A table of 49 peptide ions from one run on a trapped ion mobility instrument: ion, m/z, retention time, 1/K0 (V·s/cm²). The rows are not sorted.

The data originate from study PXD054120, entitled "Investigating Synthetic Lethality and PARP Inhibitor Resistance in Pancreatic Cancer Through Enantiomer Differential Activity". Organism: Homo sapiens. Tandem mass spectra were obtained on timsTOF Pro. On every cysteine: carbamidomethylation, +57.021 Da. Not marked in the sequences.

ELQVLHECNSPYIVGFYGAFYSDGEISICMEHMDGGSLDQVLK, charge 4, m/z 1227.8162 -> 1/K0 1.235, RT 58.7 min
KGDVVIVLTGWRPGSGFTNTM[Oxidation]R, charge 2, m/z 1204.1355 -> 1/K0 1.316, RT 39.2 min
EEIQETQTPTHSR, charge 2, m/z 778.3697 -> 1/K0 1.016, RT 14.0 min
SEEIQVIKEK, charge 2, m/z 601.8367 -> 1/K0 0.927, RT 28.5 min
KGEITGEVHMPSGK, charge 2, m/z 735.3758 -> 1/K0 0.974, RT 19.0 min
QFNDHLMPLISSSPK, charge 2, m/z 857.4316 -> 1/K0 1.126, RT 35.8 min
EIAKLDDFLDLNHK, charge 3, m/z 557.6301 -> 1/K0 0.846, RT 38.8 min
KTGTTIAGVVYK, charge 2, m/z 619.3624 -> 1/K0 0.943, RT 21.0 min
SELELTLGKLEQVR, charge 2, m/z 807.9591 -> 1/K0 1.099, RT 39.8 min
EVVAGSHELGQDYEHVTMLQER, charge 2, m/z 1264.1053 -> 1/K0 1.266, RT 31.8 min
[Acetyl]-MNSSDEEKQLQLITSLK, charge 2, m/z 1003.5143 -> 1/K0 1.190, RT 45.4 min
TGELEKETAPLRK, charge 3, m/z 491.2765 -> 1/K0 0.792, RT 17.4 min
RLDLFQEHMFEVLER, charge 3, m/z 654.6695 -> 1/K0 0.880, RT 44.4 min
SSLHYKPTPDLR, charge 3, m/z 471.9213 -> 1/K0 0.833, RT 18.6 min
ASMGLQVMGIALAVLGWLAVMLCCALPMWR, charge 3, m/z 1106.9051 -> 1/K0 1.303, RT 59.1 min
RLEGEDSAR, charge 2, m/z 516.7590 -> 1/K0 0.864, RT 7.6 min
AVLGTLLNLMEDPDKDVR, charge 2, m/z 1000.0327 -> 1/K0 1.255, RT 51.1 min
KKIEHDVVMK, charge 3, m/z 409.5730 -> 1/K0 0.753, RT 7.7 min
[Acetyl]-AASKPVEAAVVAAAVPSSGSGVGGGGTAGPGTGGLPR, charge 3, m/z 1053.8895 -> 1/K0 1.328, RT 41.2 min
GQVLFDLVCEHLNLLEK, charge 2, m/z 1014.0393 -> 1/K0 1.239, RT 53.0 min
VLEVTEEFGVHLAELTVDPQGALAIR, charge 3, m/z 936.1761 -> 1/K0 1.026, RT 58.8 min
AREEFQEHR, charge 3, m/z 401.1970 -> 1/K0 0.712, RT 7.6 min
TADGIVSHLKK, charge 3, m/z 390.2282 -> 1/K0 0.707, RT 16.7 min
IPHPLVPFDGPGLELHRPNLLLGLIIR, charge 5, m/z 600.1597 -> 1/K0 0.926, RT 53.2 min
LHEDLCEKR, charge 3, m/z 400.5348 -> 1/K0 0.738, RT 12.3 min
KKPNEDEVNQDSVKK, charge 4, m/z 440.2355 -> 1/K0 0.754, RT 7.7 min
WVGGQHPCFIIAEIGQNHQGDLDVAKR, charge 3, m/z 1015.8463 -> 1/K0 1.080, RT 36.9 min
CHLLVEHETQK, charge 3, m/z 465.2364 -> 1/K0 0.787, RT 13.7 min
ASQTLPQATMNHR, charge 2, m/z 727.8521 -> 1/K0 1.030, RT 17.4 min
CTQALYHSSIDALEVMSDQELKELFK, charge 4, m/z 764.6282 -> 1/K0 1.030, RT 54.6 min
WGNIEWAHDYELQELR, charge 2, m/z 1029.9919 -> 1/K0 1.185, RT 42.0 min
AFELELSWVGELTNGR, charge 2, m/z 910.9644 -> 1/K0 1.137, RT 57.5 min
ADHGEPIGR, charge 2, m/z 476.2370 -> 1/K0 0.792, RT 11.6 min
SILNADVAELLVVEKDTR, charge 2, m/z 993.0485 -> 1/K0 1.278, RT 47.7 min
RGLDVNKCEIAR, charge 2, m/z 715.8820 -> 1/K0 1.003, RT 17.3 min
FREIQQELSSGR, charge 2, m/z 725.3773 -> 1/K0 0.990, RT 22.9 min
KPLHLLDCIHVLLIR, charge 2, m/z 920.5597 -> 1/K0 1.186, RT 42.9 min
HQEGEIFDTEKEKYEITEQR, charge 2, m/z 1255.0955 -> 1/K0 1.235, RT 26.0 min
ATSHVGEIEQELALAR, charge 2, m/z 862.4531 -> 1/K0 1.114, RT 34.2 min
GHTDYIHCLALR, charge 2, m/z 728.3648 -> 1/K0 1.027, RT 26.8 min
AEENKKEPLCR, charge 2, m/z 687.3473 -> 1/K0 0.965, RT 7.6 min
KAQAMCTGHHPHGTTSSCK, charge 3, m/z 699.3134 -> 1/K0 0.855, RT 6.8 min
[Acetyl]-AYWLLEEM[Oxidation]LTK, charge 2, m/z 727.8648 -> 1/K0 1.016, RT 30.1 min
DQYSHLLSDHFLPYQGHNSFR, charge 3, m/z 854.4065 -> 1/K0 0.985, RT 36.8 min
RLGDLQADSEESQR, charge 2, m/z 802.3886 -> 1/K0 1.020, RT 18.9 min
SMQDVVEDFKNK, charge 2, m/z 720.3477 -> 1/K0 1.035, RT 30.2 min
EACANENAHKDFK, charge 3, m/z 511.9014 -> 1/K0 0.787, RT 7.9 min
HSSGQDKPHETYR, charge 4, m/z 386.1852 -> 1/K0 0.741, RT 7.2 min
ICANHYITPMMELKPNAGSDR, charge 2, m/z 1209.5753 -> 1/K0 1.240, RT 32.1 min